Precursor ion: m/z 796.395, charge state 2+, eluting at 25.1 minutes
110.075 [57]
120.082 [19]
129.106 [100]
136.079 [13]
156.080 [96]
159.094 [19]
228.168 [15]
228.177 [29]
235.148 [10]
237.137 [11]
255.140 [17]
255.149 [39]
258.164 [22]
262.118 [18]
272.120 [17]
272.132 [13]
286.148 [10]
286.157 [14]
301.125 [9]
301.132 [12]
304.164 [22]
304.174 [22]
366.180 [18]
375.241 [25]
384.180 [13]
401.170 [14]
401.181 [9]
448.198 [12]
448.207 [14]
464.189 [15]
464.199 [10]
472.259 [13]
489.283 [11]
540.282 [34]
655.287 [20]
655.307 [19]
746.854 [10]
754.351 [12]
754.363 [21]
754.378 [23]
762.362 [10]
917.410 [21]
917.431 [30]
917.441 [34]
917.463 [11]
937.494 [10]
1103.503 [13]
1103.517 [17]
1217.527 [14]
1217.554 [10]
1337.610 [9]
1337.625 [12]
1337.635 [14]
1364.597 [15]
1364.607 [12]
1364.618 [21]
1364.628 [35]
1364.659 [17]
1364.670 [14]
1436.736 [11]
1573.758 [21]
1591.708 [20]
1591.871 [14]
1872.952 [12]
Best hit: VKFNWYVDGVEVH
Probability: 0.99
Modified residues: none
Chemical formula: C76H106N18O20
Intensity explained: 32%
Observed mass: 1590.775 Da
What each peak is:
y2 255.15
y5 540.28
y6 655.31
y7 754.38
y8 917.44
y9 1103.52
y10 1217.55
y11 1364.63
y12^2 746.85
b2 228.17
b3 375.24
b4 489.28
b7 937.49
b11 1337.64
b12 1436.74
y2-H2O 237.14
y3-H2O 366.18
b4-NH3 472.26
int. DGVE 401.17
int. FNW 448.20
Imm-F 120.08
Imm-W 159.09

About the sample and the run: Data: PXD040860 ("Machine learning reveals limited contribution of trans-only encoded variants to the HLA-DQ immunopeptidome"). The sample was sourced from Homo sapiens. HLA-DQ-bound peptides were purified with an HLA-DQ-specific antibody from 16 HLA-homozygous B lymphoblastoid cell lines covering 14 frequent HLA-DQ molecules. The data were used to train and evaluate a peptide presentation predictor and to test whether trans-only HLA-DQ alpha/beta variants contribute to the HLA-DQ immunopeptidome. Each cell line's eluate was fractionated by reversed-phase HPLC, and each fraction was run separately. Conditions of this sample: run type: fraction series; strain: IHW09084; material: HLA-homozygous B lymphoblastoid cells; medium: RPMI with 15% fetal bovine serum and sodium pyruvate; extract: HLA-DQ-bound peptides (SPVL3 antibody affinity eluate); fraction: RP-HPLC fraction 23. Keep in mind that nobody digested this sample with a protease before measuring it. Acquisition was done on TripleTOF 5600.